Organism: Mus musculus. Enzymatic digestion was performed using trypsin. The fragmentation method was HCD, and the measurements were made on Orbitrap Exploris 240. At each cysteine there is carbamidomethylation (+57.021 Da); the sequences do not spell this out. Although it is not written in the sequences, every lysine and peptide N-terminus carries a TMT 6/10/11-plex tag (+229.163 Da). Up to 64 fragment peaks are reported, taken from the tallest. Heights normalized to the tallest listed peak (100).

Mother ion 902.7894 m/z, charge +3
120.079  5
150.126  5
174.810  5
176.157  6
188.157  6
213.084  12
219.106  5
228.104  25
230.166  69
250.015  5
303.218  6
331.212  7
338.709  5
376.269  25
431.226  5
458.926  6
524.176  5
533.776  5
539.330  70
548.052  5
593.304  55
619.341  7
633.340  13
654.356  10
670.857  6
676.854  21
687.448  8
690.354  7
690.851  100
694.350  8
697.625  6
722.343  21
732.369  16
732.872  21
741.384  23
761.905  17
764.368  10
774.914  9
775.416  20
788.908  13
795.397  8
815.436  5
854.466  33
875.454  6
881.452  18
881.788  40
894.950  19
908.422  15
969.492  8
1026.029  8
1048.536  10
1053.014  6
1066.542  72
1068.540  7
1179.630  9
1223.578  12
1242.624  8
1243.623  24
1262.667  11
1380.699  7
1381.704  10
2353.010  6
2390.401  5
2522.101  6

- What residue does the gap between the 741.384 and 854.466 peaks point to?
  The gap comes to 113.082. The residue that fits is leucine or isoleucine (L/I), residue mass 113.084.

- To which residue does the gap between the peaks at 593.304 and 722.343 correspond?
  Gap of 129.039 observed, consistent with residue mass 129.043 for glutamate (E).

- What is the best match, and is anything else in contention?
    TFDEWKDM[Oxidation]IPDLSDYK, probability 0.99

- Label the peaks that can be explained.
  m/z 120.08: Imm-F
m/z 213.08: int(PD)
m/z 230.17: intact tag
m/z 303.22: a1
m/z 331.21: b1
m/z 376.27: y1
m/z 533.78: y7++
m/z 539.33: y2
m/z 593.30: b3
m/z 633.34: b6++
m/z 654.36: y3
m/z 690.85: b7++
m/z 694.35: a4
m/z 722.34: b4
m/z 741.38: y4
m/z 764.37: b8++
m/z 854.47: y5
m/z 881.45: precursor-CH4SO+++
m/z 881.79: precursor-CH4SO+++ M+1
m/z 908.42: b5
m/z 969.49: y6
m/z 1048.54: y7-H2O
m/z 1066.54: y7
m/z 1179.63: y8
m/z 1262.67: y9-CH4SO
m/z 1380.70: b7
m/z 1381.70: b7 M+1

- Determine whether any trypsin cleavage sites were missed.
  Yes, 1: after K6.

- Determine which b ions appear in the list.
  b1, b3, b4, b5, b6, b7 and b8.